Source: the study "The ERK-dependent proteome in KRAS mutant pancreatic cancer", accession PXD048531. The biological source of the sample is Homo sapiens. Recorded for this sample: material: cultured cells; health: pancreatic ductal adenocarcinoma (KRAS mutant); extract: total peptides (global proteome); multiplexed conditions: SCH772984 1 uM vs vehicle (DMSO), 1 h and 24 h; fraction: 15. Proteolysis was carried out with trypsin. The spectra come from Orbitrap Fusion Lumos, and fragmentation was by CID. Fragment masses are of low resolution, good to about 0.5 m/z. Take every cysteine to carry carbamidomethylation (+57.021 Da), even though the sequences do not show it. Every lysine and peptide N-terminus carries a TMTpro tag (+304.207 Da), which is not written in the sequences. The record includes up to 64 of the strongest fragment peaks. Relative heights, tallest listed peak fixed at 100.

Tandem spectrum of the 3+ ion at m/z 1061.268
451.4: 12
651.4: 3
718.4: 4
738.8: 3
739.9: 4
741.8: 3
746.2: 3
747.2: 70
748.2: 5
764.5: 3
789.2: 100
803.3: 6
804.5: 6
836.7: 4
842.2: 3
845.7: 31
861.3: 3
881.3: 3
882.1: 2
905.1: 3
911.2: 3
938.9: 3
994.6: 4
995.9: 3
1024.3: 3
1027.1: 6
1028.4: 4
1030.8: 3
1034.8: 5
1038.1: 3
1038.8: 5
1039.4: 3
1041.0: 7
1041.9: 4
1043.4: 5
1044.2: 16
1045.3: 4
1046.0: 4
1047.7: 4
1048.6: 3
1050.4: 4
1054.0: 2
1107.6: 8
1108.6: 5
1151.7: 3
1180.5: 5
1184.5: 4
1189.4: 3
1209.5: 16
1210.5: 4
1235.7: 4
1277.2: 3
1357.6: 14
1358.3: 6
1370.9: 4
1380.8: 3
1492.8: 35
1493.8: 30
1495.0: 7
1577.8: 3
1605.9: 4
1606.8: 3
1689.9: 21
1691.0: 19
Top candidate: DQVAYLIQQNVIPPFCNLLTVK (confidence 0.99)
Mods: only the fixed ones; Chemical formula: C134[13C]14H239N31[15N]4O39S; Calculated monoisotopic mass: 3180.7866 Da; Intensity explained: 68%; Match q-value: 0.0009; Protein: Importin subunit alpha-3 (KPNA4, O00629); Position in protein: 402-423; Measured neutral mass: 3180.782 Da; Order not shown by the fragments: D1-A4, Q9-V11, P13-L18, T20-V21
Annotated peaks:
mz,ion
789.2,b11++
747.2,y10++
1492.8,y10
845.7,b12++
1493.8,y10 isotope
1689.9,b12
1691.0,b12 isotope
1209.5,b18++
1357.6,b21-H2O++
451.4,y1
1107.6,b7
1108.6,b7 isotope
1235.7,b8
718.4,b4
994.6,b6
1605.9,y11
881.3,b5
1038.1,y15++
651.4,y3
1606.8,y11 isotope
764.5,y4